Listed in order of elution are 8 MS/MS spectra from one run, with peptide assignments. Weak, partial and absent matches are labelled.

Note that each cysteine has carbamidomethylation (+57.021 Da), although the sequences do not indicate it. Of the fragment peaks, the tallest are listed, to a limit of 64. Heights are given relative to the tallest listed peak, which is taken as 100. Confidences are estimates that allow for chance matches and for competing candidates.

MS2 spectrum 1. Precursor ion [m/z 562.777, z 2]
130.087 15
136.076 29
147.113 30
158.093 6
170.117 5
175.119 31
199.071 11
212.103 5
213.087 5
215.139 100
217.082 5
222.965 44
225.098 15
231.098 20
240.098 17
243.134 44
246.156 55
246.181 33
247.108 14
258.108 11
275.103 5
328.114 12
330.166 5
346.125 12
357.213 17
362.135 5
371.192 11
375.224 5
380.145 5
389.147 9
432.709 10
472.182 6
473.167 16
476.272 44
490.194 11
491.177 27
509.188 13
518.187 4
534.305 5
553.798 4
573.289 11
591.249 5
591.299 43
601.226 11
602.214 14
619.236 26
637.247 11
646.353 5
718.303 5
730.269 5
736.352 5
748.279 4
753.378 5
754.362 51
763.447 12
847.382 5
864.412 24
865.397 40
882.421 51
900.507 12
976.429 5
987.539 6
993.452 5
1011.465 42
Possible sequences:
#1 IEQYN(deam)TEVK: 99%
Monoisotopic mass: 1123.5397 Da; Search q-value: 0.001; Precursor neutral mass: 1123.539 Da
Ion assignments: 130.087 (y1-NH3), 136.076 (Y immonium), 147.113 (y1), 199.071 (N(deam)T-H2O internal), 213.087 (TE-H2O internal), 215.139 (a2), 217.082 (N(deam)T internal), 231.098 (TE internal), 240.098 (EQ-H2O internal), 243.134 (b2), 246.181 (y2), 258.108 (EQ internal), 328.114 (N(deam)TE-H2O internal), 330.166 (TEV internal), 346.125 (N(deam)TE internal), 357.213 (y3-H2O), 362.135 (YN(deam)T-H2O internal), 371.192 (b3), 375.224 (y3), 380.145 (YN(deam)T internal), 432.709 (y7-H2O++), 476.272 (y4), 509.188 (YN(deam)TE internal), 573.289 (y5-H2O), 591.299 (y5), 736.352 (y6-H2O), 754.362 (y6), 864.412 (y7-H2O), 865.397 (y7-NH3), 882.421 (y7), 993.452 (y8-H2O), 1011.465 (y8)

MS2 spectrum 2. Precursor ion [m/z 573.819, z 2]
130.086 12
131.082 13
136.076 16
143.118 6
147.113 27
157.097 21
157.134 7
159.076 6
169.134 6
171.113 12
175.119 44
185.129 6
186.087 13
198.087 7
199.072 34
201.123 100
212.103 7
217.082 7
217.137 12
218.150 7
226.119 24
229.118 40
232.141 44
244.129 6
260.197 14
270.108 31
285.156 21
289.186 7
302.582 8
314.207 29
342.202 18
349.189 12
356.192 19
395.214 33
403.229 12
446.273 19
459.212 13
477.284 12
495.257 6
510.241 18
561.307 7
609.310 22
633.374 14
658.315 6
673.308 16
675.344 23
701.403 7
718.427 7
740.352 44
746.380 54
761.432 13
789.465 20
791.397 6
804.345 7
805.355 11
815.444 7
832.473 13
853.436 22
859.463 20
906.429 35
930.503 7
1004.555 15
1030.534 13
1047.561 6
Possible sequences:
#1 VGSAAQIK(carb)AMK: 35%
Precursor neutral mass: 1145.623 Da
Ion assignments: 130.086 (y1-NH3), 147.113 (y1), 157.097 (b2), 226.119 (b3-H2O), 244.129 (b3), 349.189 (y3), 633.374 (y5), 761.432 (y6), 815.444 (y7-NH3), 832.473 (y7), 1030.534 (y10-NH3), 1047.561 (y10)

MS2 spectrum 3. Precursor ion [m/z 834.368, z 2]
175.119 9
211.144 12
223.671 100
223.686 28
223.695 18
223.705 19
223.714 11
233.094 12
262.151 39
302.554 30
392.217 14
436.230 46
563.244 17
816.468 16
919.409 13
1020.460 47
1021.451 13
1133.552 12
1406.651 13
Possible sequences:
#1 MEGSEITEQVGEDSR isolated at M+1: 99%
Monoisotopic mass: 1665.7152 Da; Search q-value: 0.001; Organism: Cajanus cajan; Precursor neutral mass: 1666.721 Da (M+1 peak)
Ion assignments: 175.119 (y1), 233.094 (a2), 262.151 (y2), 563.244 (y5), 919.409 (y8), 1020.460 (y9), 1133.552 (y10), 1406.651 (y13)

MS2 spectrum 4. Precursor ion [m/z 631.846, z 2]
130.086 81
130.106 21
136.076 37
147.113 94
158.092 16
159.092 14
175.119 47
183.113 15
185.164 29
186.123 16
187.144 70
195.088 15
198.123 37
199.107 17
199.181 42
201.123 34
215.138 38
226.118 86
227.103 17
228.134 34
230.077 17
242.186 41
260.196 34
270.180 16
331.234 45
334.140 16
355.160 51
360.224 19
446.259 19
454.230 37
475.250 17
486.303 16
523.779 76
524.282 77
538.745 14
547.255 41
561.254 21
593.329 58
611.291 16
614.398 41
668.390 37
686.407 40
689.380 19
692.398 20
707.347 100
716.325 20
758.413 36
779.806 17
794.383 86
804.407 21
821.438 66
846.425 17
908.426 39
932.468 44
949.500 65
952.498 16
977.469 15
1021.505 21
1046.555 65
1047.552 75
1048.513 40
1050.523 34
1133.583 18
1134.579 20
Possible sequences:
#1 KSPQEVFDALK isolated at M+1: 99%
Monoisotopic mass: 1260.6714 Da; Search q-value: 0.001; Precursor neutral mass: 1261.677 Da (M+1 peak)
Ion assignments: 130.086 (y1-NH3), 147.113 (y1), 198.123 (b2-H2O), 199.107 (b2-NH3), 242.186 (y2-H2O), 260.196 (y2), 331.234 (y3), 334.140 (FDA internal), 355.160 (PQE internal), 446.259 (y4), 454.230 (PQEV internal), 475.250 (y8++), 523.779 (y9++), 524.282 (y9++ 13C), 593.329 (y5), 692.398 (y6), 716.325 (PQEVFD internal), 804.407 (y7-NH3), 821.438 (y7), 932.468 (y8-NH3), 949.500 (y8), 1046.555 (y9), 1047.552 (y9 13C), 1133.583 (y10), 1134.579 (y10 13C)

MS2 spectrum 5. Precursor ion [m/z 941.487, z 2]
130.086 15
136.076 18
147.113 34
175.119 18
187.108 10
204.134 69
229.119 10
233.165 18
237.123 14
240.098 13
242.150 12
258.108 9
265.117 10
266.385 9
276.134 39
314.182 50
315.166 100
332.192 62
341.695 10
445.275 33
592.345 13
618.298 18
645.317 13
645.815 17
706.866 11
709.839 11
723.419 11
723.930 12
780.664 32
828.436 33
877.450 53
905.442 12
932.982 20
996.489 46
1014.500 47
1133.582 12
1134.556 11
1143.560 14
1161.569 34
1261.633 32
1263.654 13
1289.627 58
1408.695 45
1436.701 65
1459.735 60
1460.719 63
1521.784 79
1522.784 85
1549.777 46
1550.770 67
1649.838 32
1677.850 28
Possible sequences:
#1 EQFGRPIGEFQFIQGK isolated at M+1: 99%
Monoisotopic mass: 1879.9581 Da; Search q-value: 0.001; Organism: Cajanus cajan; Precursor neutral mass: 1880.959 Da (M+1 peak)
Ion assignments: 130.086 (y1-NH3), 147.113 (y1), 187.108 (y2-NH3), 204.134 (y2), 240.098 (b2-H2O), 242.150 (IQ internal), 258.108 (b2), 276.134 (QF internal), 314.182 (y3-H2O), 315.166 (y3-NH3), 332.192 (y3), 445.275 (y4), 592.345 (y5), 618.298 (b5), 645.317 (b11++), 645.815 (b11++ 13C), 709.839 (b12-H2O++), 828.436 (b7), 996.489 (b9-H2O), 1014.500 (b9), 1143.560 (b10-H2O), 1161.569 (b10), 1261.633 (a11), 1289.627 (b11), 1408.695 (a12), 1436.701 (b12), 1521.784 (a13), 1522.784 (a13 13C), 1549.777 (b13), 1550.770 (b13 13C), 1649.838 (a14), 1677.850 (b14)

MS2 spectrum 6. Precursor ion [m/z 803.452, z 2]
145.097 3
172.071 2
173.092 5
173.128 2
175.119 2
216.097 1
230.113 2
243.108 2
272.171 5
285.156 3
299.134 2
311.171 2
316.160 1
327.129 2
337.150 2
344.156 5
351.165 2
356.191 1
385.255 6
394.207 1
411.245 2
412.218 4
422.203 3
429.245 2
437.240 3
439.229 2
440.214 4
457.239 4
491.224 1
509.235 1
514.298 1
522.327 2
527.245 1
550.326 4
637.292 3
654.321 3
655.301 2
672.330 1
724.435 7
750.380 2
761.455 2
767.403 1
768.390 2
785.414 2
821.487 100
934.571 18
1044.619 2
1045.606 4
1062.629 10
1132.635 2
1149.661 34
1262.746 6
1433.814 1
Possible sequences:
#1 TAGNLSQLPPLE(me)VPR: 35%
Precursor neutral mass: 1604.889 Da
Ion assignments: 145.097 (a2), 172.071 (GN internal), 173.092 (b2), 175.119 (y1), 216.097 (SQ internal), 230.113 (b3), 243.108 (AGN internal), 272.171 (y2), 285.156 (GNL internal), 316.160 (a4), 327.129 (b4-NH3), 344.156 (b4), 356.191 (AGNL internal), 411.245 (y7++), 429.245 (a5), 439.229 (b5-H2O), 440.214 (b5-NH3), 457.239 (b5), 514.298 (y4), 527.245 (b6-NH3), 550.326 (PPLE(me)V internal), 654.321 (b7-H2O), 655.301 (b7-NH3), 672.330 (b7), 724.435 (y6), 767.403 (b8-H2O), 768.390 (b8-NH3), 785.414 (b8), 821.487 (y7), 934.571 (y8), 1044.619 (y9-H2O), 1045.606 (y9-NH3), 1062.629 (y9), 1132.635 (y10-NH3), 1149.661 (y10), 1262.746 (y11), 1433.814 (y13)

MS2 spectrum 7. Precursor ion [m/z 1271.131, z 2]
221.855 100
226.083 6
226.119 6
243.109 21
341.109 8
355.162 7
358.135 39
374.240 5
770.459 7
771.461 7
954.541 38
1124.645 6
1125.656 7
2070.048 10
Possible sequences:
#1 NQDIPQEYTYYGIPSPWLQVK isolated at M+2: 90%
Monoisotopic mass: 2538.2431 Da; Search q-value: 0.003; Organism: Cajanus cajan; Precursor neutral mass: 2540.247 Da (M+2 peak)
Ion assignments: 226.083 (b2-NH3), 226.119 (PQ internal), 243.109 (b2), 341.109 (b3-NH3), 355.162 (PQE internal), 358.135 (b3), 374.240 (y3), 770.459 (y6), 771.461 (y6 13C), 954.541 (y8), 1124.645 (y10), 1125.656 (y10 13C)

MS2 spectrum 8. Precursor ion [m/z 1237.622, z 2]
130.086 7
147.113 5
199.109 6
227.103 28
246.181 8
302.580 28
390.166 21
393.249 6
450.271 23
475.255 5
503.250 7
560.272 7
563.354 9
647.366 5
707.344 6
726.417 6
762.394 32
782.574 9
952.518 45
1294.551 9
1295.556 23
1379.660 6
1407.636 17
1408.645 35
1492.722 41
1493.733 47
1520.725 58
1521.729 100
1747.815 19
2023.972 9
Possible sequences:
#1 RVFIMDNCEELIPEYLGFVK isolated at M+2: 99%
Monoisotopic mass: 2471.2229 Da; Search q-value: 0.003; Precursor neutral mass: 2473.229 Da (M+2 peak)
Ion assignments: 130.086 (y1-NH3), 147.113 (y1), 246.181 (y2), 390.166 (PEY internal), 393.249 (y3), 450.271 (y4), 503.250 (IPEY internal), 560.272 (PEYLG internal), 563.354 (y5), 647.366 (b5), 707.344 (PEYLGF internal), 726.417 (y6), 762.394 (b6), 952.518 (y8), 1294.551 (b10), 1295.556 (b10 13C), 1407.636 (b11), 1408.645 (b11 13C), 1492.722 (a12), 1493.733 (a12 13C), 1520.725 (b12), 1521.729 (b12 13C)

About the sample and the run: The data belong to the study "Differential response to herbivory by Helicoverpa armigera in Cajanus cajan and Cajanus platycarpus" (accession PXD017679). The sample is from Cajanus cajan. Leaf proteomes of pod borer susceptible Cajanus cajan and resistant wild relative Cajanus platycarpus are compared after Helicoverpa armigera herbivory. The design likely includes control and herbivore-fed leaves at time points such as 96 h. Conditions of this sample: material: leaf. Protein digestion was performed with trypsin. Spectra were acquired on Q Exactive HF.